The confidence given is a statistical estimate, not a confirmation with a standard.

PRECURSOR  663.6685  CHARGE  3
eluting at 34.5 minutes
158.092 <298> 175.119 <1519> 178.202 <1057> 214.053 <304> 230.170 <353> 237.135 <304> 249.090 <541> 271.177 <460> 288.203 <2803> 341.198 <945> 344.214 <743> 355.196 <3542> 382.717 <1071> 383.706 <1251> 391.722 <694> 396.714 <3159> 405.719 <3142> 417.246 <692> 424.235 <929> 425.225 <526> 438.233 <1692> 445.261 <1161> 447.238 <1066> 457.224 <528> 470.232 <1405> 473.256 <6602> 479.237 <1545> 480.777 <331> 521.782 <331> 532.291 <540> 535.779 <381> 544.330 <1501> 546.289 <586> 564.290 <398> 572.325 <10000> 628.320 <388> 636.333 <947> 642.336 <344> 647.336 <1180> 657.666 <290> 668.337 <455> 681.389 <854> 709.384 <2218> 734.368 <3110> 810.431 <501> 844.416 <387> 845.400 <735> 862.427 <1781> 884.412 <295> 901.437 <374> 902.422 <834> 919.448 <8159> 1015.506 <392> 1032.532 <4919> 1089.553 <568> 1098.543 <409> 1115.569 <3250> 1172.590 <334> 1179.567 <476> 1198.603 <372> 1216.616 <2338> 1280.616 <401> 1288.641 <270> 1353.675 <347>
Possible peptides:
* [+229.1629]-NEVHTM[+15.9949]LGQSTEEIR (99%)
PTMs: a TMT 6/10/11-plex tag on the N-terminus and oxidation on M6
Monoisotopic mass: 1987.9836 Da
Mass error: +0.0 ppm
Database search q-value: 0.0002
Protein match: Apolipoprotein E (Apoe, P08226)
Location: 130-144
Species: Mus musculus
Residues whose order the peaks leave open: none
Matched peaks:
b3	572.325
y8	919.448
b2	473.256
y9	1032.532
b4^2	355.196
y10-64	1115.569
b5-18^2	396.714
b5^2	405.719
y6	734.368
y2	288.203
y11-64	1216.616
b4	709.384
y7	862.427
b6^2	479.237
y1	175.119
a3	544.330
b6-18^2	470.232
y5	647.336
a2	445.261
a4	681.389
y8-17	902.422
b1	344.214
y7-17	845.400
y3	417.246
y4	546.289
internal TM[+15.9949]	249.090
b5	810.431
y10	1179.567
y2-17	271.177
y11	1280.616
b8^2	564.290
y9-17	1015.506
b9^2	628.320
y7-18	844.416
b7^2	535.779
y8-18	901.437
intact tag	230.170
y12-64	1353.675
prec-64^3	642.336
internal VH	237.135
y1-17	158.092
prec-18^3	657.666

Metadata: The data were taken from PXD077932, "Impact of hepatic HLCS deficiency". The sample was prepared from Mus musculus. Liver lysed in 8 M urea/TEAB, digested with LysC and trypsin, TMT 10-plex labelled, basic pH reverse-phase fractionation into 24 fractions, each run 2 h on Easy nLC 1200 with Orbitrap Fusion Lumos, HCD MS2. The sample: run type: fraction series; material: liver; genotype: Hlcs floxed; time: 24 h fasted; tmt mix: eGFP-injected control and iCre-injected Hlcs liver knockout; fraction: 10. The proteins underwent trypsin digestion. How were the spectra acquired? On Orbitrap Fusion Lumos, using HCD.